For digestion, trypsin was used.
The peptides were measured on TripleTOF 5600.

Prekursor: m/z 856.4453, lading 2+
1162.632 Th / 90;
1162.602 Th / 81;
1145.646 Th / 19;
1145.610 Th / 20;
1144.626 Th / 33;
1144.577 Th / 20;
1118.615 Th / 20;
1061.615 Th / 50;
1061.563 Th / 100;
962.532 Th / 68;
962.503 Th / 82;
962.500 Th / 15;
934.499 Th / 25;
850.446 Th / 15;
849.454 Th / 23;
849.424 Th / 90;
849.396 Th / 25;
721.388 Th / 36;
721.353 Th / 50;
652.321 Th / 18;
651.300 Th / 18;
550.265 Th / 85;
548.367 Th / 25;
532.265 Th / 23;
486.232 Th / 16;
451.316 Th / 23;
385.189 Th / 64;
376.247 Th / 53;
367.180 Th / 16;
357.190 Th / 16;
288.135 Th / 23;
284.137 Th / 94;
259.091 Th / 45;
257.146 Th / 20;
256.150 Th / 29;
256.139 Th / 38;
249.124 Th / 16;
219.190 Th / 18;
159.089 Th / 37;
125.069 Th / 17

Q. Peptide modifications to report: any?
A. Yes. The peptide carries the following: an iTRAQ 8-plex tag on the N-terminus.

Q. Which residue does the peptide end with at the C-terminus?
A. F, phenylalanine.

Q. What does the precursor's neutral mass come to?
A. Subtract 1.00728 from the m/z and multiply the result by 2: 1710.876 Da.

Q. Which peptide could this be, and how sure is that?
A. (itraq8)-ATEDQLVTPWTF (almost certain, 99%)

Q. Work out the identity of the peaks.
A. imm(W) = 159.09; y2-H2O = 249.12; internal PW = 284.14; internal WT = 288.14; b1 = 376.25; internal TPWT = 486.23; y4-H2O = 532.27; y4 = 550.27; y5 = 651.30; b4 = 721.35; b5 = 849.42; b6 = 962.50; b7 = 1061.56; b8-H2O = 1144.63; b8-NH3 = 1145.61; b8 = 1162.63